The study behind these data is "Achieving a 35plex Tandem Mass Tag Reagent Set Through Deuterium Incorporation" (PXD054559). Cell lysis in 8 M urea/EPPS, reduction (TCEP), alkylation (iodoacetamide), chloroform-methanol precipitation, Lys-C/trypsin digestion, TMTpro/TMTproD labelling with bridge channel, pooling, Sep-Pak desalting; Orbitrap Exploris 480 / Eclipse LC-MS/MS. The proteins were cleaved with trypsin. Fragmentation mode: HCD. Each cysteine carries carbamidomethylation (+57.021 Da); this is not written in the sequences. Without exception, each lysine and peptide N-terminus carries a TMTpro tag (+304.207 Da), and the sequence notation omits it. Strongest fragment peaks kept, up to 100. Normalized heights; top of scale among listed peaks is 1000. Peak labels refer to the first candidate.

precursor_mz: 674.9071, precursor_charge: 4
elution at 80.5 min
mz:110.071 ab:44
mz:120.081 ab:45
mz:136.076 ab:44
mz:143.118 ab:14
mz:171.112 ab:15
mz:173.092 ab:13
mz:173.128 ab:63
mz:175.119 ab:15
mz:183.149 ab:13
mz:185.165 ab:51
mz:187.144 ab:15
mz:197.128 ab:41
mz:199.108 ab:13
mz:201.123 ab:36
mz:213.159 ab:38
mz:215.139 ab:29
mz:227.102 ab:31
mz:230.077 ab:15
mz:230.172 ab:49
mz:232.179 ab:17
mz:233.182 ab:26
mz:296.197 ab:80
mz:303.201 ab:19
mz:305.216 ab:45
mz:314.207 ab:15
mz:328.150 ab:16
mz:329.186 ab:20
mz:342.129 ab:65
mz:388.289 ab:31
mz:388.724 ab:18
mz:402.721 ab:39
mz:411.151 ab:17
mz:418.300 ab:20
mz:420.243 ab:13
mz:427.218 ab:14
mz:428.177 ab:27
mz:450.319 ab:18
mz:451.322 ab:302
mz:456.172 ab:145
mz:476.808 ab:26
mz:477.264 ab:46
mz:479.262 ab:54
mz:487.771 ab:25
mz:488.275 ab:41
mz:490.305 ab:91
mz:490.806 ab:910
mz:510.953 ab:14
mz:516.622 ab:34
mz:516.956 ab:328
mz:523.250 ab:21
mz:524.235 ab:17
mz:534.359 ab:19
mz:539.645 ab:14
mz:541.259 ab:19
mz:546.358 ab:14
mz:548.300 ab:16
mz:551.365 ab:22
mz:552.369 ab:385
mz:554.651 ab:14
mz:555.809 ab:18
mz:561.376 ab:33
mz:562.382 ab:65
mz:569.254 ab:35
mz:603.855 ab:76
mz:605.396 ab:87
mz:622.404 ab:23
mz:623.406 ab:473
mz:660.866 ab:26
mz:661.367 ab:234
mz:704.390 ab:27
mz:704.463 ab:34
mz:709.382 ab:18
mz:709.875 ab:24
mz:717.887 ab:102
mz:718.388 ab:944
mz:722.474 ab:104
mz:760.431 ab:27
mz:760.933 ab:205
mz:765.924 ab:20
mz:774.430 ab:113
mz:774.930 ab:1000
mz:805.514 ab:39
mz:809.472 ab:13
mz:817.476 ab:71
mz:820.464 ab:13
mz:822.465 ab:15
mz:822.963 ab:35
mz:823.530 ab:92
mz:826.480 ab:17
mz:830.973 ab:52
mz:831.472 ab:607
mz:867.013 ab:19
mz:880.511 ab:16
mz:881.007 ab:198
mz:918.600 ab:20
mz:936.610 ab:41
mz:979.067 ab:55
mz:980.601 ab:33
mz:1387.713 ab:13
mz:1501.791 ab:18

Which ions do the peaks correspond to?
451.322 y1 +K, 552.369 y2 +T, 623.406 y3 +A, 722.474 y4 +V, 823.530 y5 +T, 936.610 y6 +L, 477.264 b2 +GD, 548.300 b3 +A, 980.601 b4 +K, 490.806 b4++, 603.855 b6++ +PE, 661.367 b7++ +D, 718.388 b8++ +N, 774.930 b9++ +L, 831.472 b10++ +L, 881.007 b11++ +V, 534.359 y2-H2O, 605.396 y3-H2O, 303.201 y3-H2O++, 704.463 y4-H2O, 805.514 y5-H2O, 918.600 y6-H2O, 709.382 b8-H2O++, 709.875 b8-NH3++, 765.924 b9-H2O++, 822.465 b10-H2O++, 822.963 b10-NH3++, 979.067 b13-H2O++, 143.118 internal VA-CO, 171.112 internal VA, 173.092 internal AT, 173.128 internal TV-CO, 185.165 internal LV-CO, 187.144 internal LT-CO, 197.128 internal LT-H2O, 199.108 internal PE-CO, 201.123 internal TV, 213.159 internal LV, 215.139 internal LT, 227.102 internal PE, 230.077 internal DN, 296.197 internal VLT-H2O, 314.207 internal VLT, 342.129 internal PED, 456.172 internal PEDN, 569.254 internal PEDNL, 774.430 internal KPED, 305.216 whole tag

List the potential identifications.
#1 GDAKPEDNLLVLTVATK | 0.99

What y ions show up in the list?
y1, y2, y3, y4, y5 and y6.

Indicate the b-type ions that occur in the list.
b2, b3, b4, b6, b7, b8, b9, b10 and b11.

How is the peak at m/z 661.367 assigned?
For m/z 661.367, the assignment is b7++: the first 7 residues (GDAKPED), charge 2+.

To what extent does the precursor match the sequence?
Theoretical m/z 674.9058; mass error +1.9 ppm.